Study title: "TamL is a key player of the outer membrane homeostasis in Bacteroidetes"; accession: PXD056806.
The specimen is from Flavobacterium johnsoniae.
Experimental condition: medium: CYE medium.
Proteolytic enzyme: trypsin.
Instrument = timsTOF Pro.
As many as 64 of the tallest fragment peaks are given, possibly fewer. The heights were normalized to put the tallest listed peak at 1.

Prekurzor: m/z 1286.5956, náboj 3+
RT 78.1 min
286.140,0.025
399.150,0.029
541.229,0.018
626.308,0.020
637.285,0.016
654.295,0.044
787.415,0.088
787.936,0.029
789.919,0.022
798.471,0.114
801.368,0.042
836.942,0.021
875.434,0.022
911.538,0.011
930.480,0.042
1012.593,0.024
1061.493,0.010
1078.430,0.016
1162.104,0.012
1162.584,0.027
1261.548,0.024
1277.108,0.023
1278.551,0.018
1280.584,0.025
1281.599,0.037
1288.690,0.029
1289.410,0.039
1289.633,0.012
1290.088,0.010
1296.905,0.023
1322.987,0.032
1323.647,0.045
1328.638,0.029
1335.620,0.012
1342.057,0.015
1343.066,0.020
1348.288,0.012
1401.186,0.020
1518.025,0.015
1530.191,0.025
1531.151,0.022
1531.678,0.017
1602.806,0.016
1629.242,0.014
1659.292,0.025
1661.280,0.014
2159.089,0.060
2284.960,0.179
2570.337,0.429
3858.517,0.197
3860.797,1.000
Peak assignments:
y8: 798.471
y9: 911.538
y10: 1012.593
y15(2+): 787.415
y16(2+): 836.942
y21: 2159.089
y30(2+): 1659.292
b5: 541.229
b7: 801.368
b20: 2284.960
b24(2+): 1342.057
b6-NH3: 637.285
prec-H2O(3+): 1280.584
internal-GEV: 286.140
internal-PDGE: 399.150
Rank 1: DNDPVIFMESEQMYGDKGEVPDGEYTIPLGVADVK (prob. 90%)
Formula: C169H257N39O60S2
Error: -1.3 ppm
Backbone bonds with an ion: 9 of 34
Protein match: Pyruvate dehydrogenase E1 component beta subunit (SAMN05444388_101466, A0A1B2TXN7)
Position in protein: 164-198
Organism: Flavobacterium johnsoniae